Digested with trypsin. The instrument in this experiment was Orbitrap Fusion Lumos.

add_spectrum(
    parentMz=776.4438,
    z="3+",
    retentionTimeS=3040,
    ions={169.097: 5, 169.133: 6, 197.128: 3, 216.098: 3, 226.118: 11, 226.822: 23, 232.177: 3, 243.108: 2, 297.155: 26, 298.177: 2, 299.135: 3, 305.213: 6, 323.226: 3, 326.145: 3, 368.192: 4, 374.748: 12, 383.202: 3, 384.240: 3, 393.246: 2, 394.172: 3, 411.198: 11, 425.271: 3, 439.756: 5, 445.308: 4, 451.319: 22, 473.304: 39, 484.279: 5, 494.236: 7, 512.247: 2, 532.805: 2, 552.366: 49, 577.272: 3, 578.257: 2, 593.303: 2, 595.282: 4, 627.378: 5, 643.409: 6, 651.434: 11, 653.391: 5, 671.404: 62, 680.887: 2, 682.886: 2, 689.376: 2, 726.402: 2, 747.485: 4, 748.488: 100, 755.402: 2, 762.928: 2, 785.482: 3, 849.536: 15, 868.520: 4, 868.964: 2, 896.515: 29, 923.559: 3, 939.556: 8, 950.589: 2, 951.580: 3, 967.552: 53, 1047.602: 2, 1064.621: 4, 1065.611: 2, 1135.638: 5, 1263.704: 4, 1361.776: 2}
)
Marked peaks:
- 451.319: y1+ +K(+304.21)
- 552.366: y2+ +T
- 651.434: y3+ +V
- 748.488: y4+ +P
- 374.748: y4++
- 849.536: y5+ +T
- 425.271: y5++
- 950.589: y6+ +T
- 680.887: y10++
- 473.304: b2+ +(+304.21)-PA
- 671.404: b4+ +PT
- 896.515: b6+ +PQ
- 967.552: b7+ +A
- 1135.638: b9+ +PA
- 1263.704: b10+ +Q
- 1047.602: y7-NH3+
- 653.391: b4-H2O+
- 445.308: a2+
- 643.409: a4+
- 868.520: a6+
- 939.556: a7+
- 169.097: internal AP
- 169.133: internal PV-CO
- 197.128: internal PV
- 216.098: internal NT
- 226.118: internal PQ
- 243.108: internal QN
- 297.155: internal PQA
- 298.177: internal TPV
- 368.192: internal QAPA
- 411.198: internal PAQN
- 512.247: internal PAQNT
- 593.303: internal PQAPAQ
- 305.213: intact tag
Peptide call: (+304.21)-PAPTPQAPAQNTTPVTK(+304.21) (prob. 99%)
Mods: a TMTpro tag on the N-terminus and a TMTpro tag on K17; Elemental formula: C91[13C]14H173N23[15N]4O31; Calculated monoisotopic mass: 2326.3142 Da; Mass error: -2.0 ppm; Matched intensity: 82%; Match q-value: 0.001